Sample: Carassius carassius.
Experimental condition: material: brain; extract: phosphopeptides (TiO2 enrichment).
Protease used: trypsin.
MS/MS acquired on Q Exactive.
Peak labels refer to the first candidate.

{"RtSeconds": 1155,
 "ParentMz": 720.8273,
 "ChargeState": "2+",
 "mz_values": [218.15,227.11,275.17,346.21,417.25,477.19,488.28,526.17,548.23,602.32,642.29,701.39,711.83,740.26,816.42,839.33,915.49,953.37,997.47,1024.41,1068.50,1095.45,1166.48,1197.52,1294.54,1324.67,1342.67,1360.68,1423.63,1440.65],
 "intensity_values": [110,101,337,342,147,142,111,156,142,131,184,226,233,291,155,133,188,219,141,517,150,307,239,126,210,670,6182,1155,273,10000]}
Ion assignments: 1440.65 -> prec; 1024.41 -> b9; 346.21 -> y4; 275.17 -> y3; 1095.45 -> b10; 740.26 -> b6; 1166.48 -> b11; 711.83 -> prec-18^2+; 701.39 -> y8; 953.37 -> b8; 1294.54 -> b13; 915.49 -> y10; 642.29 -> b6-98; 526.17 -> b4; 816.42 -> y9; 1068.50 -> b11-98; 417.25 -> y5; 548.23 -> b10^2+; 477.19 -> b8^2+; 997.47 -> b10-98; 839.33 -> b7; 602.32 -> y7; 1197.52 -> y12; 488.28 -> y6; 218.15 -> y2; 227.11 -> b2-17
Interpretation: SRS(+79.97)DVDVNAAAGAK
Conf.: 85%
Next best: S(+79.97)RSDVDVNAAAGAK, 10%
Mods: phosphorylation on S3; Chemical formula: C54H94N19O25P; Monoisotopic mass: 1439.6406 Da; Precursor error: -0.4 ppm; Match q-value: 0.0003; Measured neutral mass: 1439.640 Da